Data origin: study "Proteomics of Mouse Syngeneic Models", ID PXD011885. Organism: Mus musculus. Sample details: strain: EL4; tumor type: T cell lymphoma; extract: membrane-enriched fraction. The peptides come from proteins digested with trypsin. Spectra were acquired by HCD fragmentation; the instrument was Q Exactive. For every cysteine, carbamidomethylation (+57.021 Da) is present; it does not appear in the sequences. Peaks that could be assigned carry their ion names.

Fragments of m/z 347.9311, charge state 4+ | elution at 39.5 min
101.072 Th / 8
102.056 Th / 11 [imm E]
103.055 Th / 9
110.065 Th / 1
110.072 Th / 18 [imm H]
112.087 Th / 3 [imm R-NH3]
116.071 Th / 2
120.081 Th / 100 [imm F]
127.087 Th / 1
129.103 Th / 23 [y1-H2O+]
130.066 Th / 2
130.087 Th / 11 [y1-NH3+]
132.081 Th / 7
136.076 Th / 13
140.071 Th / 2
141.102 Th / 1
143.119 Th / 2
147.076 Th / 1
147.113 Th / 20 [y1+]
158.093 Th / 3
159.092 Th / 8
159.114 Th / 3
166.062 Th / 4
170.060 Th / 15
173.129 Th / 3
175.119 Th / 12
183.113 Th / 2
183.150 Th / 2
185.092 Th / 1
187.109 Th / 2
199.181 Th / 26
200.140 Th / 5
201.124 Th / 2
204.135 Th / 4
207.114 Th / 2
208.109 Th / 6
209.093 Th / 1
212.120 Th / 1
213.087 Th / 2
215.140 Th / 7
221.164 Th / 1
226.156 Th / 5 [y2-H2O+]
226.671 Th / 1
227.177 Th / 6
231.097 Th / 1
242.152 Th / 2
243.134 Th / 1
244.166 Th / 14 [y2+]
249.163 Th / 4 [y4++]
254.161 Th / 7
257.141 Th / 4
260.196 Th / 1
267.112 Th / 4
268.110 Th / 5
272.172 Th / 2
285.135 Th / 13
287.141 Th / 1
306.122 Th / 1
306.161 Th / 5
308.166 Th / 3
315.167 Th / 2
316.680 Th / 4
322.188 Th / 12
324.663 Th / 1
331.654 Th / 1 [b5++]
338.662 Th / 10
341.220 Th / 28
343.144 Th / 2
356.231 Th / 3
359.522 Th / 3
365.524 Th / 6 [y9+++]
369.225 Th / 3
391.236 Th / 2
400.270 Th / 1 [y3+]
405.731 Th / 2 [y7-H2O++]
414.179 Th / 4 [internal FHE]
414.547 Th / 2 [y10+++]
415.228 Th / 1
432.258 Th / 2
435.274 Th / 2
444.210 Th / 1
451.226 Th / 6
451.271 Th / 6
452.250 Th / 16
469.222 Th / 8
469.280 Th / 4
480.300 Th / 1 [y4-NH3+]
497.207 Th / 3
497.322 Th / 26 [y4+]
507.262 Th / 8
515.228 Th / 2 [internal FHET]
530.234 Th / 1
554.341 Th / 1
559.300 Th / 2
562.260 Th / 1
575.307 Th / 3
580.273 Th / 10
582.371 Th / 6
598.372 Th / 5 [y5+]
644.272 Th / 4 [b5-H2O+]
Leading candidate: FFHETETPRPK [0.99]
Chemical formula: C64H93N17O18; Precursor error: +4.9 ppm; Explained intensity: 42%; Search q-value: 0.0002; From protein: NADH dehydrogenase [ubiquinone] 1 alpha subcomplex subunit 6 (Ndufa6, Q9CQZ5); Position in protein: 109-119; Measured neutral mass: 1387.695 Da